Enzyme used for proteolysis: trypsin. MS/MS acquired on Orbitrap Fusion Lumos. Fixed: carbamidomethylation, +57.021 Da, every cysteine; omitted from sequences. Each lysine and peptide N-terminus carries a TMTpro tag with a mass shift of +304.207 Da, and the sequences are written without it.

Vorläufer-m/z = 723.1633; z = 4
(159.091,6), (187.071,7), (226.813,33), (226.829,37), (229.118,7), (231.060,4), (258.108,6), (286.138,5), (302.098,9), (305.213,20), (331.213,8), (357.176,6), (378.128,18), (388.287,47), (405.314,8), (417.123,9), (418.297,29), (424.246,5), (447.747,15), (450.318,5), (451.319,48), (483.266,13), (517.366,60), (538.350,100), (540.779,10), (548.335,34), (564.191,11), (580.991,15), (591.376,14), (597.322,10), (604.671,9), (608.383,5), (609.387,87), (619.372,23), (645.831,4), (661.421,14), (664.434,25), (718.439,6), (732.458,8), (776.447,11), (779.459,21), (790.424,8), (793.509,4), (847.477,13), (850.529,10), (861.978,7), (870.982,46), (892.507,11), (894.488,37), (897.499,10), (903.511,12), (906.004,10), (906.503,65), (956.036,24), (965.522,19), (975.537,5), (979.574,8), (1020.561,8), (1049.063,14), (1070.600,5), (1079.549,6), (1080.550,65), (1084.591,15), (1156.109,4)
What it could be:
- IVFDDADLDKAVEGALASK (prob. 0.99)
Molecular formula: C111[13C]21H216N24[15N]6O40; Calculated monoisotopic mass: 2888.6317 Da; Explained intensity: 74%; Precursor neutral mass: 2888.624 Da
Matched peaks: 451.319 (y1) | 538.350 (y2) | 609.387 (y3) | 793.509 (y5) | 850.529 (y6) | 979.574 (y7) | 418.297 (b1) | 517.366 (b2) | 664.434 (b3) | 779.459 (b4) | 894.488 (b5) | 965.522 (b6) | 1080.550 (b7) | 870.982 (b10++) | 906.503 (b11++) | 956.036 (b12++) | 1020.561 (b13++) | 1049.063 (b14++) | 1084.591 (b15++) | 591.376 (y3-H2O) | 861.978 (b10-H2O++) | 897.499 (b11-H2O++) | 187.071 (DA internal) | 229.118 (DL internal) | 231.060 (DD internal) | 258.108 (EGA internal) | 286.138 (VEG internal) | 302.098 (DDA internal) | 357.176 (AVEG internal) | 378.128 (FDD internal) | 417.123 (DDAD internal) | 548.335 (DK internal) | 619.372 (DKA internal) | 661.421 (LDK internal) | 718.439 (DKAV internal) | 732.458 (LDKA internal) | 776.447 (DLDK internal) | 305.213 (cleaved tag)